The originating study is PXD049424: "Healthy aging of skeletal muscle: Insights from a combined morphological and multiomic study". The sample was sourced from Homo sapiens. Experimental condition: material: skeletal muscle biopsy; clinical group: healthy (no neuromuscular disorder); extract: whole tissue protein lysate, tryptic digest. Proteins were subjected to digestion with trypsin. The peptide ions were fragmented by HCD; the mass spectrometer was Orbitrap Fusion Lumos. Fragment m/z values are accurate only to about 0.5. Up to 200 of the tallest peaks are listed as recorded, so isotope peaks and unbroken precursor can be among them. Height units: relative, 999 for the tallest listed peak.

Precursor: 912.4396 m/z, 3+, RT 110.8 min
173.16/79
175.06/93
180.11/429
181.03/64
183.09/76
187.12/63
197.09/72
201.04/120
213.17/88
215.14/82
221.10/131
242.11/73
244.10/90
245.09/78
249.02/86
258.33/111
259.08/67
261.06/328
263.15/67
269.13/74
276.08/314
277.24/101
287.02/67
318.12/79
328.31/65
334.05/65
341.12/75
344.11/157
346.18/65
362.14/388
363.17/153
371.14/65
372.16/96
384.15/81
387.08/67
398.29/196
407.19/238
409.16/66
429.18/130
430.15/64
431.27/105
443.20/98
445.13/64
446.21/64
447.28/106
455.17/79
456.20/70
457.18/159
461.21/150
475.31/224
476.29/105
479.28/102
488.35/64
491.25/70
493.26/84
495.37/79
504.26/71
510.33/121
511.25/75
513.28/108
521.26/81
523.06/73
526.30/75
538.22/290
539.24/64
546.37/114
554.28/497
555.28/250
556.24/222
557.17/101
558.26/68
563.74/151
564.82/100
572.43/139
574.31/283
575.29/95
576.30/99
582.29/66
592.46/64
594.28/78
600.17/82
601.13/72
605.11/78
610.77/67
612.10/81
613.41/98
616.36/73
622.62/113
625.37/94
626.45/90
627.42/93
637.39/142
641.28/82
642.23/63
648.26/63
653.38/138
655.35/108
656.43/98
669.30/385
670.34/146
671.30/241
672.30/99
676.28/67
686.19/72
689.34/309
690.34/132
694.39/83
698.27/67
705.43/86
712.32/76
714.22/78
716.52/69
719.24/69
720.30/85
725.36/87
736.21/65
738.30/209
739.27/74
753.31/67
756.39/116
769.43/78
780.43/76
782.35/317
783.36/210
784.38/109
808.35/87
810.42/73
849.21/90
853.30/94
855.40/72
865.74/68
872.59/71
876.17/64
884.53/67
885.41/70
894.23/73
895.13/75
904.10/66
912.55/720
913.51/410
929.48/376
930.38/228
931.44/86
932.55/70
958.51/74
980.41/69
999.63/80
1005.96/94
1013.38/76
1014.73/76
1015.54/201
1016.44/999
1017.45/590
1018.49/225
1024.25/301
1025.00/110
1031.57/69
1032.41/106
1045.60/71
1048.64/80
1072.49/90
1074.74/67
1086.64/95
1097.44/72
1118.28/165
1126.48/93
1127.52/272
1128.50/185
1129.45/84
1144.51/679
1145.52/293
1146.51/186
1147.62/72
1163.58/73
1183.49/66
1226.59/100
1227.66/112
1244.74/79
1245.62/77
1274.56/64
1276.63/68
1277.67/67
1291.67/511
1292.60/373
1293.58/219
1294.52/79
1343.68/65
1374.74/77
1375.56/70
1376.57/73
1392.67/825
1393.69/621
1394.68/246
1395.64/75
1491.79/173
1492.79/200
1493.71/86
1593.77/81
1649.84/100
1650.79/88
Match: IM[Oxidation]TLVDPN[Deamidated]GQGTVTFQSFIDFMTR - likely, 70%; alternatively IM[Oxidation]TLVDPNGQ[Deamidated]GTVTFQSFIDFMTR - long shot, 25%
Too few site-determining ions to place the modification firmly.
Fragment assignments for the leading candidate: y8 1016.44; y11 1392.67; y9 1144.51; y11 M+1 1393.69; y8 M+1 1017.45; y10 1291.67; y4 554.28; b3 362.14; y5 669.30; y7 929.48; y10 M+1 1292.60; b2 261.06; y6 782.35; y2 276.08; b6 689.34; y18^2 1024.25; y9 M+1 1145.52; b5 574.31; y9-17 1127.52; b6-18 671.30; y3 407.19; y7 M+1 930.38; b4 475.31; y12 M+1 1492.79; y9-17 M+1 1128.50; y12 1491.79; b3-18 344.11; y5 M+1 670.34; b6 M+1 690.34; a4 447.28; b12-18 1226.59; y14 1649.84; b5 M+1 575.29; b10 1086.64; b11-17 or y9-18 1126.48; y1 175.06; y14 M+1 1650.79; b9 958.51; y2-17 259.08; b13 1343.68; y10-17 1274.56